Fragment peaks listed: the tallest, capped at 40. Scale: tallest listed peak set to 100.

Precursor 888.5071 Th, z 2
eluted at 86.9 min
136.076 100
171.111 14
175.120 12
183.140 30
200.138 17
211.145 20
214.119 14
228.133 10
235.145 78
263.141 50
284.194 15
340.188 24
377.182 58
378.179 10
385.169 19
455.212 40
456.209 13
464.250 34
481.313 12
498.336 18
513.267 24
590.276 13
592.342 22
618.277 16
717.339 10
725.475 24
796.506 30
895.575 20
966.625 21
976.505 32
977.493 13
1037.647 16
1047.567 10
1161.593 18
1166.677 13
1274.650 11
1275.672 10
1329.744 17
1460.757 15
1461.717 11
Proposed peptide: VALYYEAAVAGGIPILR 99%
Modified residues: none
Mass error: +0.8 ppm
Matched intensity: 34%
Bond coverage: 11 of 16
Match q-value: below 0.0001
Organism: Streptococcus pneumoniae
Measured neutral mass: 1775.000 Da
Residues whose order the peaks leave open: V1-A2, G11-I13, P14-L16
Marked peaks: 175.120 y1 | 498.336 y4 | 725.475 y7 | 796.506 y8 | 895.575 y9 | 966.625 y10 | 1037.647 y11 | 1166.677 y12 | 1329.744 y13 | 171.111 b2 | 284.194 b3 | 481.313 y4-NH3 | 228.133 int. VAG | 136.076 immonium Y
Probably mixed in: YVNLPLEDYVSVINAPTADKPYGK, 3+, precursor 889.46. Ions: 263.141 b2 | 377.182 b3 | 464.250 y4 | 592.342 y5 | 976.505 y9 | 1161.593 y11

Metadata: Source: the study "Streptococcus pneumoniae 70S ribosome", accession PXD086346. Organism: Streptococcus pneumoniae TIGR4. The sample: strain: TIGR4; material: purified 70S ribosome; extract: in-gel trypsin digest, three gel slices. The protease used was trypsin. The instrument used was Q Exactive HF.